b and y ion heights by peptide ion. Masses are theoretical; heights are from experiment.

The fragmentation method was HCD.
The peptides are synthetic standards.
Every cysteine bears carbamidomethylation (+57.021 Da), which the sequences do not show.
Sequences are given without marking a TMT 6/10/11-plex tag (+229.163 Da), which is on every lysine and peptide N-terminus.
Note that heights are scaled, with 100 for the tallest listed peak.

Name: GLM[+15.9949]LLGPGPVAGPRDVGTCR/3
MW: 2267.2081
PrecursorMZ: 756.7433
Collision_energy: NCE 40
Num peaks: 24
175.119 57 y1
287.192 43 b1
335.150 7 y2
400.276 47 b2
436.197 3 y3
480.738 5 y8^2
493.219 13 y4
509.248 6 y9^2
544.767 4 y10^2
547.311 27 b3
592.287 100 y5
642.828 11 y12^2
660.395 23 b4
671.338 3 y13^2
707.314 17 y6
719.865 29 y14^2
748.375 44 y15^2
773.479 16 b5
781.458 2 b14^2
804.917 27 y16^2
830.501 19 b6
861.459 22 y17^2
984.575 9 b8
1495.743 3 y15

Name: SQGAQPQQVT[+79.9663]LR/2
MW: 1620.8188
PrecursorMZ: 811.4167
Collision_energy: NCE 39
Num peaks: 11
175.119 44 y1
288.203 34 y2
317.202 26 b1
445.261 21 b2
502.282 18 b3
573.319 40 b4
701.378 100 b5
798.431 3 b6
926.489 14 b7
1054.548 12 b8
1153.616 4 b9

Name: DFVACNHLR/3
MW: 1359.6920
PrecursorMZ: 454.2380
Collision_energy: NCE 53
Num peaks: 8
175.119 19 y1
213.135 2 y3^2
288.203 10 y2
345.197 100 b1
425.262 3 y3
492.266 27 b2
539.305 2 y4
591.334 5 b3

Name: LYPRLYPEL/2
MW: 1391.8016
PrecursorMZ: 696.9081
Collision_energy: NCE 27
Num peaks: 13
343.254 39 b1
358.197 63 y3
380.239 15 b4^2
436.781 8 b5^2
506.318 20 b2
518.313 43 b6^2
521.261 8 y4
566.839 9 b7^2
631.361 100 b8^2
759.471 4 b4
887.499 19 y7
1035.619 12 b6
1050.562 29 y8

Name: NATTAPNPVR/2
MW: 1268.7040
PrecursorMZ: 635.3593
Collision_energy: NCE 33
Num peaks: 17
175.119 100 y1
344.213 56 b1
371.240 26 y3
415.250 38 b2
485.283 2 y4
516.298 25 b3
582.336 29 y5
617.346 35 b4
653.373 17 y6
688.383 85 b5
754.421 17 y7
785.435 3 b6
855.468 26 y8
899.478 55 b7
926.505 27 y9
996.531 3 b8
1095.600 22 b9

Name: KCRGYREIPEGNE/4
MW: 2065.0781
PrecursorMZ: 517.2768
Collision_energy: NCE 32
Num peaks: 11
148.060 26 y1
262.103 4 y2
301.858 2 b3^3
427.253 3 b6^3
470.268 16 b7^3
507.962 10 b8^3
540.313 3 b9^3
545.220 2 y5
583.327 34 b10^3
602.335 69 b11^3
640.349 100 b12^3

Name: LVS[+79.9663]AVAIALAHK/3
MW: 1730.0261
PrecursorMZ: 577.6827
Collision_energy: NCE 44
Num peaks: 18
257.171 62 y2^2
292.690 17 y3^2
343.254 20 b1
349.232 4 y4^2
376.276 100 y1
384.750 4 y5^2
442.323 15 b2
513.335 74 y2
584.372 49 y3
680.358 9 b4
697.456 15 y4
768.493 16 y5
779.427 21 b5
850.464 28 b6
881.577 3 y6
952.614 2 y7
963.548 3 b7
1034.585 2 b8

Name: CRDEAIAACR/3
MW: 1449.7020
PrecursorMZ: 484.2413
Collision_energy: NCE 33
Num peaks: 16
175.119 47 y1
239.116 7 y4^2
273.655 10 b2^2
331.168 90 b3^2
335.150 8 y2
395.697 52 y7^2
406.187 36 y3
431.208 23 b5^2
477.224 100 y4
487.750 44 b6^2
523.269 78 b7^2
558.787 60 b8^2
590.308 41 y5
638.802 10 b9^2
661.345 33 y6
790.388 37 y7

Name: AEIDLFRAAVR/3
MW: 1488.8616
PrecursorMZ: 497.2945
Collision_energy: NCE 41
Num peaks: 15
175.119 43 y1
301.207 13 b1
345.224 8 y3
416.262 31 y4
416.761 51 y7^2
430.250 50 b2
530.817 8 y9^2
537.811 12 b7^2
543.334 16 b3
573.329 7 b8^2
595.338 11 y10^2
608.848 10 b9^2
658.361 100 b4
771.445 18 b5
918.513 5 b6

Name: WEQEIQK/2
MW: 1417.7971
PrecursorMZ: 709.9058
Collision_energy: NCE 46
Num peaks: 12
376.276 59 y1
416.250 74 b1
504.334 42 y2
545.292 100 b2
617.418 20 y3
673.351 67 b3
746.461 10 y4
802.393 68 b4
874.520 4 y5
915.477 8 b5
1003.562 5 y6
1043.536 2 b6

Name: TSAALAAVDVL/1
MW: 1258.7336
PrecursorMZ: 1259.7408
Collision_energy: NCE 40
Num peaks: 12
331.218 19 b1
418.250 32 b2
445.266 1 y4
489.287 71 b3
516.303 1 y5
560.324 100 b4
673.408 52 b5
700.424 2 y7
744.445 35 b6
815.482 11 b7
914.551 1 b8
1029.578 4 b9

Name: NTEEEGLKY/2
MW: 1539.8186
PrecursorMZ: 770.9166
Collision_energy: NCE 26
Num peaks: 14
344.213 17 b1
445.261 11 b2
539.339 18 y2
574.303 23 b3
680.380 100 b8^2
703.346 22 b4
709.445 36 y4
832.389 39 b5
838.487 24 y5
889.410 7 b6
967.530 24 y6
1002.494 18 b7
1096.572 17 y7
1197.620 22 y8

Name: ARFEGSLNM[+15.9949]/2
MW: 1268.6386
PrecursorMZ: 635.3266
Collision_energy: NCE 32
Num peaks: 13
166.053 42 y1
280.096 14 y2
301.207 14 b1
367.213 13 b4^2
439.240 13 b6^2
457.308 5 b2
495.782 28 b7^2
552.804 100 b8^2
733.419 9 b4
790.441 6 b5
877.473 16 b6
990.557 28 b7
1104.600 25 b8

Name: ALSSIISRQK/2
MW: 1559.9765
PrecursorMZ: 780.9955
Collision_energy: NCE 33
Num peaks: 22
301.207 100 b1
376.276 83 y1
414.291 62 b2
487.321 10 y6^2
501.323 37 b3
504.334 30 y2
529.332 24 b8^2
530.837 13 y7^2
588.355 28 b4
593.361 29 b9^2
630.896 23 y9^2
660.435 13 y3
701.440 39 b5
747.467 38 y4
814.524 39 b6
860.552 32 y5
901.556 13 b7
973.636 16 y6
1057.657 14 b8
1060.668 31 y7
1147.700 68 y8
1260.784 48 y9